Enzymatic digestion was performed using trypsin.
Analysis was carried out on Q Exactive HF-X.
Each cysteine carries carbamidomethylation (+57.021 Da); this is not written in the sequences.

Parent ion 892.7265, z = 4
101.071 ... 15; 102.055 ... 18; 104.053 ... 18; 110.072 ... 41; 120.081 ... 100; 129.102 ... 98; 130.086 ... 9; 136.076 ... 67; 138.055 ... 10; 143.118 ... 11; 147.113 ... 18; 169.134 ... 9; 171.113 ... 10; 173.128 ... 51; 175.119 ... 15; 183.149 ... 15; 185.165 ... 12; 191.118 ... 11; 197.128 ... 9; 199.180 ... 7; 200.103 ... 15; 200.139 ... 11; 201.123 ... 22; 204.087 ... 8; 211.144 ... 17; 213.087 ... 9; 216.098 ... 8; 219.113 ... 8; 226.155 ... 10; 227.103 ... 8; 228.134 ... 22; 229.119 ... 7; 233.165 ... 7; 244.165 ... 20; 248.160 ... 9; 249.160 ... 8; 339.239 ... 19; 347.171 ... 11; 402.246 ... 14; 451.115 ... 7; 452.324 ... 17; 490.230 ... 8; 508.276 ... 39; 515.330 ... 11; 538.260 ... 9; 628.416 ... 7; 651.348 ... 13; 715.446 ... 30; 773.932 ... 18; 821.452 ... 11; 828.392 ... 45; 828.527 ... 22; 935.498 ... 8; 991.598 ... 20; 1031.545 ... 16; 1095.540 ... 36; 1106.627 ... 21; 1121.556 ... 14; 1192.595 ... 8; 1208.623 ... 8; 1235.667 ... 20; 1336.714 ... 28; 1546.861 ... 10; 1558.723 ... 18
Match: SIEAHIGINGEANLDFLNIPLKIPEM(ox)TLPYTK, probability 90%
Modified residues: oxidation on M26
Theoretical neutral mass: 3566.8695 Da
Precursor mass error: +2.1 ppm
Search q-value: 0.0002
Fragment annotation: 102.055 immonium E, 104.053 immonium M, 110.072 immonium H, 120.081 immonium F, 129.102 y1-H2O+, 130.086 y1-NH3+, 136.076 immonium Y, 143.118 int IG-CO, 147.113 y1+, 171.113 int IG, 173.128 a2+, 183.149 int IP-CO, 200.139 int IN-CO, 201.123 b2+, 211.144 int IP, 227.103 int PE, 228.134 int IN, 229.119 int LD, 248.160 y2+, 339.239 int PLK, 452.324 int IPLK, 490.230 int NLDF, 508.276 y4+, 538.260 b5+, 651.348 b6+, 773.932 y13++, 821.452 b8+, 935.498 b9+, 1031.545 y9-CH4SO+, 1095.540 y9+, 1121.556 b11+, 1192.595 b12+, 1208.623 y10+, 1336.714 y11+, 1546.861 y13+